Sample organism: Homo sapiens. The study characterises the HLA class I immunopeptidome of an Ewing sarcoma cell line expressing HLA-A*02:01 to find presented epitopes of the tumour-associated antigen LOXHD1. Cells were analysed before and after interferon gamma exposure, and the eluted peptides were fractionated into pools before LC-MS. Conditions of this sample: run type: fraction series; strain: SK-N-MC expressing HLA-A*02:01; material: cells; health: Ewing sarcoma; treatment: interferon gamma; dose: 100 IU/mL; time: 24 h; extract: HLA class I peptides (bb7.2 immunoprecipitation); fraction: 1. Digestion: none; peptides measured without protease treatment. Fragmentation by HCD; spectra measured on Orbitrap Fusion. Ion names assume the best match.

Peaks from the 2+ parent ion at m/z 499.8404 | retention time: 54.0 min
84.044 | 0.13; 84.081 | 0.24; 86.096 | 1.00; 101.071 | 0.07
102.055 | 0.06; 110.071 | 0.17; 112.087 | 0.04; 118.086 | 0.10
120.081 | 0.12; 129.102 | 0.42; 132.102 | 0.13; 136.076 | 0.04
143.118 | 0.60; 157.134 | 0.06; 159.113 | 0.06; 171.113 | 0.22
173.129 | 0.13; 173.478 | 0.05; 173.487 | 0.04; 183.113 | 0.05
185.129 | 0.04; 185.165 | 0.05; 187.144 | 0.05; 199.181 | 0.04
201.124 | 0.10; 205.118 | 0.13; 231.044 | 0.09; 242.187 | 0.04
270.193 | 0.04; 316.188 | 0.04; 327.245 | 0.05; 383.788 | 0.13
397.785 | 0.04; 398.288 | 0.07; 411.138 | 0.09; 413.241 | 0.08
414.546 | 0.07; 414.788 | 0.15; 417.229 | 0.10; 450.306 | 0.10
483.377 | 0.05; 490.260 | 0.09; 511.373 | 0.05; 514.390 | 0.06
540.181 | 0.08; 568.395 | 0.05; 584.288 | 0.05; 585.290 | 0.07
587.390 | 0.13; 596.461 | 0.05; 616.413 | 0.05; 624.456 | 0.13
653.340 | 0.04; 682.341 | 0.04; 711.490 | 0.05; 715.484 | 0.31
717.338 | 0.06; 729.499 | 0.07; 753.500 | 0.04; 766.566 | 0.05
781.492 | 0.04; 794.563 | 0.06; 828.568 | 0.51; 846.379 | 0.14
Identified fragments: 118.086 y1, 205.118 y2, 587.390 y5, 715.484 y6, 828.568 y7, 414.788 y7^2, 171.113 b2, 568.395 b5, 794.563 b7, 397.785 b7^2, 143.118 a2, 766.566 a7, 173.129 internal IS-CO, 183.113 internal IS-H2O, 201.124 internal IS, 242.187 internal IK, 270.193 internal RL, 398.288 internal IKR, 511.373 internal IKRL, 84.081 immonium K-NH3, 86.096 immonium L/I, 112.087 immonium R-NH3
Candidates, best first:
1. AVIKRLISV (confident)
Modified residues: none | Matched intensity: 55% | Cleavages seen: 6 of 8 | Taxon: Homo sapiens | Neutral mass: 997.666 Da | Order not fixed by the main ion series: A1-V2